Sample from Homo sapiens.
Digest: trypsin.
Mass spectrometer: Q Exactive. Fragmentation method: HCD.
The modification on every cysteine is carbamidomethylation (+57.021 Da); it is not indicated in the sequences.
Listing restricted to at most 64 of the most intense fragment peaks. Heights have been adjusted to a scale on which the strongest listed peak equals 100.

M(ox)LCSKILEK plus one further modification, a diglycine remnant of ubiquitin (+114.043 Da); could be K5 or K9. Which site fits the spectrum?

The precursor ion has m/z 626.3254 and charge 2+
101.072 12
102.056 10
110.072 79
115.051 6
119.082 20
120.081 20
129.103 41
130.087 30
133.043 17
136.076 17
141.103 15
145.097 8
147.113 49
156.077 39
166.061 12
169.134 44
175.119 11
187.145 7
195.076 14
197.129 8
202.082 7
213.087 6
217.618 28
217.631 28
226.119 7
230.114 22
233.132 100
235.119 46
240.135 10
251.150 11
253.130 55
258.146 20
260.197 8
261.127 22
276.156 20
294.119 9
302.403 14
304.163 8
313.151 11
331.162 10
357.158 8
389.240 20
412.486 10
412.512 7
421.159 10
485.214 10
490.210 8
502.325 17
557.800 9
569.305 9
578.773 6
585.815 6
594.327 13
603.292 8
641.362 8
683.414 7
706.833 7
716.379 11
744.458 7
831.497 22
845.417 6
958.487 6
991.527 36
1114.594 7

Fits K5, not K9: y1 at 147.113, y2 at 276.156 and y3 at 389.240. K5 carries the modification: M(ox)LCSK(gg)ILEK.

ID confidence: 99%
Fragment assignments:
mz,ion
147.113,y1
276.156,y2
389.240,y3
502.325,y4
744.458,y5
831.497,y6
991.527,y7
261.127,b2
421.159,b3
129.103,y1-18
130.087,y1-17
258.146,y2-18
197.129,b2-64
357.158,b3-64
958.487,b7-18
233.132,a2
594.327,precursor-64(2+)
490.210,int CSK(gg)
603.292,int LCSK(gg)
102.056,immonium E
133.043,immonium C(cam)